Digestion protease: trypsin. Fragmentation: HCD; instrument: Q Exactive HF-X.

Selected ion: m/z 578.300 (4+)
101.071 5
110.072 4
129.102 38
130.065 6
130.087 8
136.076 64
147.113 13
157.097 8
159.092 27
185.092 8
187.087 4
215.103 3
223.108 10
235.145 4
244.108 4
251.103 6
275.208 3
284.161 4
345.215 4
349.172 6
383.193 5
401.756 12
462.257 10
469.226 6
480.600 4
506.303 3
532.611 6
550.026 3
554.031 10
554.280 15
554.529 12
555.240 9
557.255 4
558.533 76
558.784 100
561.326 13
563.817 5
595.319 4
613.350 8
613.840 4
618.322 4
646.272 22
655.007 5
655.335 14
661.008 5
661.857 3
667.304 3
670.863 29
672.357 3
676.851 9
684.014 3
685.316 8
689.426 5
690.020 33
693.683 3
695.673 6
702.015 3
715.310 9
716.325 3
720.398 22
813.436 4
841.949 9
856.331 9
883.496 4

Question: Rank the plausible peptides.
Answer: SPVADSAGWVDVDKETLQHKK (prob. 99%)

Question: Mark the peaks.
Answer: y(1) (147.113) | y(2) (275.208) | y(7) (883.496) | y(8)²⁺ (506.303) | y(9)²⁺ (563.817) | y(10)²⁺ (613.350) | y(11)²⁺ (670.863) | y(12)²⁺ (720.398) | y(12)³⁺ (480.600) | y(13)²⁺ (813.436) | y(14)²⁺ (841.949) | b(2) (185.092) | b(3) (284.161) | b(6) (557.255) | b(8) (685.316) | y(1)-H2O (129.102) | y(1)-NH3 (130.087) | y(11)-H2O²⁺ (661.857) | b(8)-H2O (667.304) | a(2) (157.097) | PVAD internal (383.193) | imm. Q (101.071) | imm. H (110.072) | imm. W (159.092)

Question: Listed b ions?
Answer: b2, b3, b6 and b8.